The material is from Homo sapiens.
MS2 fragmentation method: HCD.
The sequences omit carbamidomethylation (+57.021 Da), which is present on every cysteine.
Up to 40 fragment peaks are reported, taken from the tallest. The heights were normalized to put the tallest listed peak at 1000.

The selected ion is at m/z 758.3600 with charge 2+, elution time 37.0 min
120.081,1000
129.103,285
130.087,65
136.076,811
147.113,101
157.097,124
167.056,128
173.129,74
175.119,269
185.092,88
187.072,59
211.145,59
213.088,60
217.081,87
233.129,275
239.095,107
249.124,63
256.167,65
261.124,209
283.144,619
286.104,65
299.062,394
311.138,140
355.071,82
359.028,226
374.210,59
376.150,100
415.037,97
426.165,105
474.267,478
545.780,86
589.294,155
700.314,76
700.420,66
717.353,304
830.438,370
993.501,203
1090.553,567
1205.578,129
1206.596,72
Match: FYDPYLQDGIER
Probability correct: 99%
Molecular formula: C70H98N16O22
Calculated monoisotopic mass: 1514.7042 Da
Error: +0.8 ppm
Taxon: Homo sapiens
Measured neutral mass: 1514.705 Da
Stretches of unproven order: F1-Y2, G9-E11
Annotated peaks:
y1 +R 175.119
y4 +GIE 474.267
y5 +D 589.294
y6 +Q 717.353
y7 +L 830.438
y8 +Y 993.501
y9 +P 1090.553
y9++ 545.780
y10 +D 1205.578
b2 +FY 311.138
b3 +D 426.165
a2 283.144
internal DP-CO 185.092
internal DP 213.088
internal PY-CO 233.129
internal PY 261.124
internal PYL 374.210
internal YDP 376.150
imm F 120.081
imm Y 136.076